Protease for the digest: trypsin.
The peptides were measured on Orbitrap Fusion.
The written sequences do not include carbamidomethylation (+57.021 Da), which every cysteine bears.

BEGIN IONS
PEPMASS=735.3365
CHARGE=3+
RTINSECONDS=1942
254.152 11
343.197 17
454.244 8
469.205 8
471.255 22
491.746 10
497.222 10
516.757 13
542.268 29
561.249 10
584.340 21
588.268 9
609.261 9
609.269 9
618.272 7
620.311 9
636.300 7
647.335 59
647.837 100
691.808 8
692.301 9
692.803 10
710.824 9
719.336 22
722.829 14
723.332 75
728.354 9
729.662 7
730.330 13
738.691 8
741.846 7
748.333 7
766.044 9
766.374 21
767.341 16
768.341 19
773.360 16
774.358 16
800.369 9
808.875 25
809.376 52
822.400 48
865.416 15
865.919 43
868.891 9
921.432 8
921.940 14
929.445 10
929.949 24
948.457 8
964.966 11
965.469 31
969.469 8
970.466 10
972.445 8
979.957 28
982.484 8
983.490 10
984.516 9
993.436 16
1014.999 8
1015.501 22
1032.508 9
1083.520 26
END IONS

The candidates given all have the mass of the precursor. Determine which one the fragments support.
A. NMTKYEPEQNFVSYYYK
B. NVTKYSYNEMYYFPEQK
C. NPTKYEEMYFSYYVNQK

The answer is A. Matching b and y ions: 15 for A, 1 for B and 2 for C.

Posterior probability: 99%
Peak identities: 723.332 = y5 | 822.400 = y6 | 542.268 = y8 2+ | 979.957 = y15 2+ | 1083.520 = y8 | 719.336 = y11 2+ | 767.341 = b6 | 993.436 = b8 | 929.445 = y14 2+ | 561.249 = b9 2+ | 970.466 = y7 isotope | 497.222 = b8 2+ | 609.269 = b10-H2O 2+ | 710.824 = y11-NH3 2+ | 469.205 = internal PEQN | 969.469 = y7 | 691.808 = b11 2+ | 618.272 = b10 2+ | 729.662 = parent-NH3 3+ | 636.300 = y4